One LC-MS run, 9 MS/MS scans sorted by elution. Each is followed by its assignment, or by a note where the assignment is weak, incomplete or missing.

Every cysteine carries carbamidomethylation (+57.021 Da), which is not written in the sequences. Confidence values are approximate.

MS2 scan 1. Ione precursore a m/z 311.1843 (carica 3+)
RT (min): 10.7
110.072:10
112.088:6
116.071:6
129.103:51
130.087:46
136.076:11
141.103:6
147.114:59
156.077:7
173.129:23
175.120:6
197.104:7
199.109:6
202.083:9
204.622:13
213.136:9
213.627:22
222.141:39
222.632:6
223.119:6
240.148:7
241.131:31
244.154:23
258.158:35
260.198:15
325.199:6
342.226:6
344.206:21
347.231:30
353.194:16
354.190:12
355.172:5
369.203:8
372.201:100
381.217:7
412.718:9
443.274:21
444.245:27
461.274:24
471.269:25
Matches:
1. TRNVNSLK [99%]
Monoisotopic mass: 930.5247 Da
Mass error: +6.8 ppm
Residues whose order the peaks leave open: T1-R2
Ion assignments:
ion	m/z
y1	147.114
y2	260.198
y3	347.231
y4	461.274
b2	258.158
b3	372.201
b4	471.269
y1-H2O	129.103
y1-NH3	130.087
y4-NH3	444.245
b2-H2O	240.148
b2-NH3	241.131
b3-H2O	354.190
b3-NH3	355.172
a3	344.206
a4	443.274
internal NS	202.083
immonium R-NH3	112.088

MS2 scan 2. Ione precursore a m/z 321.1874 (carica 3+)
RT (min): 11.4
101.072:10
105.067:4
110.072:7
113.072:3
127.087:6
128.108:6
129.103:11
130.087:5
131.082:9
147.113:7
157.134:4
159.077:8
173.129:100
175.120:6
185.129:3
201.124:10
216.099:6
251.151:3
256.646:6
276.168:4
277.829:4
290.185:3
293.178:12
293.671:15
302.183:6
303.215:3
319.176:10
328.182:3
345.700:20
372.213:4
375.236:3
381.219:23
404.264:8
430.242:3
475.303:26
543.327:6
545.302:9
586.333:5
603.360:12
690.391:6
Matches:
1. SLASQATRK [99%]
Monoisotopic mass: 960.5352 Da
Mass error: +5.3 ppm
Residues whose order the peaks leave open: S1-L2
Ion assignments:
ion	m/z
y1	147.113
y2	303.215
y3	404.264
y4	475.303
y5	603.360
y5++	302.183
y6	690.391
y6++	345.700
y7++	381.219
b2	201.124
y1-H2O	129.103
y1-NH3	130.087
y5-NH3	586.333
y5-H2O++	293.178
y5-NH3++	293.671
y7-H2O++	372.213
a2	173.129
internal AS-CO	131.082
internal LA-CO	157.134
internal AS	159.077
internal LA	185.129
internal SQ	216.099
immonium Q	101.072

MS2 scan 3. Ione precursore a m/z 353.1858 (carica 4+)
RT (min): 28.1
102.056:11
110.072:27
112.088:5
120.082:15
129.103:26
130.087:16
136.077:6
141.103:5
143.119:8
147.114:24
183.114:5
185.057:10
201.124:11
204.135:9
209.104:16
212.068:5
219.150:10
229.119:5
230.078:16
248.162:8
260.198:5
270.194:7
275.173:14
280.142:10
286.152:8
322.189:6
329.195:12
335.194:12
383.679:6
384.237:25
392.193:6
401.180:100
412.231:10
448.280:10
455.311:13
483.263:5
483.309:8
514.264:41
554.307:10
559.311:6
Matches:
1. REDLLN[Deamidated]NAAHAGK [50%]
2. REDLLNN[Deamidated]AAHAGK [50%]
Ion assignments for the leading candidate:
ion	m/z
y1	147.114
y2	204.135
y3	275.173
y4	412.231
y6	554.307
y8++	392.193
b2	286.152
b3	401.180
b4	514.264
y1-H2O	129.103
y1-NH3	130.087
y8-NH3++	383.679
internal DL-CO	201.124
internal AH	209.104
internal DL	229.119
internal N[Deamidated]N	230.078
internal AAH	280.142
immonium E	102.056
immonium H	110.072
immonium R-NH3	112.088

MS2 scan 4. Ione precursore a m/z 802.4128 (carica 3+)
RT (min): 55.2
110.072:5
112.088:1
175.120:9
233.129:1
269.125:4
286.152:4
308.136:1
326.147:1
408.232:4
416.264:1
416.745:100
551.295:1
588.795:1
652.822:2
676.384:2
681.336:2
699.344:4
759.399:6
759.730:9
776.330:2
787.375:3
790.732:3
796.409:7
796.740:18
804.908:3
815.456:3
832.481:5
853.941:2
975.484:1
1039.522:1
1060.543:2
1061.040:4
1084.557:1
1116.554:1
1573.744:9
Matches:
1. ERGLGGEVPGSHQGPDPYRQLR [90%]
Monoisotopic mass: 2404.1996 Da
Mass error: +7.0 ppm
Residues whose order the peaks leave open: G3-L4, G5-E7, V8-S11, P15-D16, P17-R19, Q20-L21
Ion assignments:
ion	m/z
y1	175.120
y3	416.264
y6	832.481
y6++	416.745
y9++	551.295
y15++	853.941
y18++	975.484
y20++	1060.543
y21+++	759.399
b2	286.152
b7	699.344
b11	1039.522
b12++	588.795
b13++	652.822
b14++	681.336
b16	1573.744
b16++	787.375
y6-NH3	815.456
y6-NH3++	408.232
y9-NH3	1084.557
b2-NH3	269.125
b3-NH3	326.147
prec-H2O+++	796.409
prec-NH3+++	796.740
immonium H	110.072
immonium R-NH3	112.088
y21+++ M+1	759.730
y20++ M+1	1061.040

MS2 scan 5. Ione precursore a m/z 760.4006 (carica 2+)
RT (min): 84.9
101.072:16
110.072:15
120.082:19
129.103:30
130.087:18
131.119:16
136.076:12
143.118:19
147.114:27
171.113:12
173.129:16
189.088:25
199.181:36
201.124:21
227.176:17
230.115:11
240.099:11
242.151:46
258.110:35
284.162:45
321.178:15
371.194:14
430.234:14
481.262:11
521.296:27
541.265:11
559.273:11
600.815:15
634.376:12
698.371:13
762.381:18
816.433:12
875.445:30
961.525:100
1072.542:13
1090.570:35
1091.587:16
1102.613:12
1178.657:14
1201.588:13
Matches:
1. TSIQEPTEISLSSK [99%]
Monoisotopic mass: 1518.7777 Da
Mass error: +5.9 ppm
Residues whose order the peaks leave open: T1-S2, I3-Q4, P6-E8, S10-L11
Ion assignments:
ion	m/z
y1	147.114
y3	321.178
y5	521.296
y6	634.376
y9	961.525
y9++	481.262
y10	1090.570
b2	189.088
b4	430.234
b5	559.273
y1-H2O	129.103
y1-NH3	130.087
y11-H2O++	600.815
b3-H2O	284.162
b5-H2O	541.265
internal SI-CO	173.129
internal SI	201.124
internal QE-CO	230.115
internal QE-H2O	240.099
internal IQ	242.151
internal QE	258.110
internal IQE	371.194
immonium Q	101.072

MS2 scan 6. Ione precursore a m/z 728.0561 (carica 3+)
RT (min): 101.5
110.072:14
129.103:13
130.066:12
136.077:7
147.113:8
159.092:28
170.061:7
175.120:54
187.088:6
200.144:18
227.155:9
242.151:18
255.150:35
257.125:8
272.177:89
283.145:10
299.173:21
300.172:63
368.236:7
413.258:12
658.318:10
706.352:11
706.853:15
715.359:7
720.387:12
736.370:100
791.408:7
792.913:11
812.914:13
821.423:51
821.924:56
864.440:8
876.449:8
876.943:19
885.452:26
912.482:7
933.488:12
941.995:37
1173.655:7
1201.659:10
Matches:
1. WLLQGIPAGTAEEEEARRR [90%]
Monoisotopic mass: 2181.1291 Da
Mass error: +8.0 ppm
Residues whose order the peaks leave open: W1-L2, P7-R18
Ion assignments:
ion	m/z
y1	175.120
y13++	736.370
y14++	792.913
y15++	821.423
y16++	885.452
y17++	941.995
b2	300.172
b3	413.258
y15-NH3++	812.914
y16-H2O++	876.449
y16-NH3++	876.943
y17-NH3++	933.488
a2	272.177
internal LQ	242.151
internal LQG	299.173
immonium W	159.092
y15++ M+1	821.924

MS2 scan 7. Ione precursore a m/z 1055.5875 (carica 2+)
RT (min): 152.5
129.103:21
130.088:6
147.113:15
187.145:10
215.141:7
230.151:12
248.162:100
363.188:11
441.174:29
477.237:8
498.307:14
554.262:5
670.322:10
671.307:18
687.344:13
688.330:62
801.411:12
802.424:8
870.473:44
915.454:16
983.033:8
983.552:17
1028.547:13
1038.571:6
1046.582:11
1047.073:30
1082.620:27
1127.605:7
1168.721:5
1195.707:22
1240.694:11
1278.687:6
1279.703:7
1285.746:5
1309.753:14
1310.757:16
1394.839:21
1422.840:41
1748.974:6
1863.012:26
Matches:
1. LIRDGSIDLVINLPNNN[Deamidated]TK [99%]
Monoisotopic mass: 2109.1430 Da
Mass error: +8.3 ppm
Residues whose order the peaks leave open: L1-D4, G5-D8, P14-N15
Ion assignments:
ion	m/z
y1	147.113
y2	248.162
y3	363.188
y4	477.237
y6	688.330
y7	801.411
y8	915.454
y9	1028.547
y10	1127.605
y11	1240.694
b4	498.307
b8	870.473
b9	983.552
b10	1082.620
b11	1195.707
b12	1309.753
b13	1422.840
b17	1863.012
y1-H2O	129.103
y1-NH3	130.088
y2-H2O	230.151
y6-H2O	670.322
y6-NH3	671.307
a13	1394.839
prec-H2O++	1046.582
prec-NH3++	1047.073
internal PNNN[Deamidated]	441.174
b12 M+1	1310.757

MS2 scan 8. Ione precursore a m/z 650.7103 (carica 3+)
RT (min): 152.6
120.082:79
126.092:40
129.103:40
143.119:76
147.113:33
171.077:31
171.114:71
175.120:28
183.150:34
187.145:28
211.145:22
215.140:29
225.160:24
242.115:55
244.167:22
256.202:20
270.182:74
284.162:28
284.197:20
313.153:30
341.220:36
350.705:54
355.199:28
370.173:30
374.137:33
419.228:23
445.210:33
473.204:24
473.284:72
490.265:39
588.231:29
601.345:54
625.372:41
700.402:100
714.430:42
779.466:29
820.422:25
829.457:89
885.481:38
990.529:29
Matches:
1. GIVVGIK[Acetyl]LDQGGAPLAGTNK [75%]
2. [Acetyl]-GIVVGIKLDQGGAPLAGTNK [15%]
Ion assignments for the leading candidate:
ion	m/z
y1	147.113
y4	419.228
y5	490.265
y7	700.402
y7++	350.705
y10	885.481
b2	171.114
b3	270.182
y1-H2O	129.103
a2	143.119
internal GIK[Acetyl]	341.220
immonium K(ac)-NH3	126.092

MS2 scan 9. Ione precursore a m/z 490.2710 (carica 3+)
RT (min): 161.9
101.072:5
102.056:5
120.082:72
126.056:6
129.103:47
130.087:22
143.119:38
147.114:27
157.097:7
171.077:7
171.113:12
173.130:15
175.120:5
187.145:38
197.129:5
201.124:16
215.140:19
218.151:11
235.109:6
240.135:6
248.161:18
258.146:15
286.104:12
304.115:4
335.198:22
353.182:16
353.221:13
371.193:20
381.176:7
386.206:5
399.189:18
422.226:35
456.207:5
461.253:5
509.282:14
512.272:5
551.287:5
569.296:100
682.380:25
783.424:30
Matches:
1. ESSIIGVTLFSSTK [99%]
Monoisotopic mass: 1467.7821 Da
Mass error: +6.2 ppm
Residues whose order the peaks leave open: E1-S3, I4-V7
Ion assignments:
ion	m/z
y1	147.114
y2	248.161
y4	422.226
y5	569.296
y6	682.380
y7	783.424
b3	304.115
y1-H2O	129.103
y1-NH3	130.087
y5-H2O	551.287
y9-H2O++	461.253
b3-H2O	286.104
b4-H2O	399.189
b5-H2O	512.272
a1	102.056
internal IG-CO	143.119
internal GV	157.097
internal IG	171.113
internal SI-CO	173.130
internal TL-CO	187.145
internal TL-H2O	197.129
internal SI	201.124
internal TL	215.140
internal FS	235.109
internal GVT-H2O	240.135
internal GVT	258.146
immonium F	120.082

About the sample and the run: The sample is from Homo sapiens. Recorded for this sample: method: Q Exactive, LC-MS/MS. Digestion: trypsin. Fragmentation method: HCD.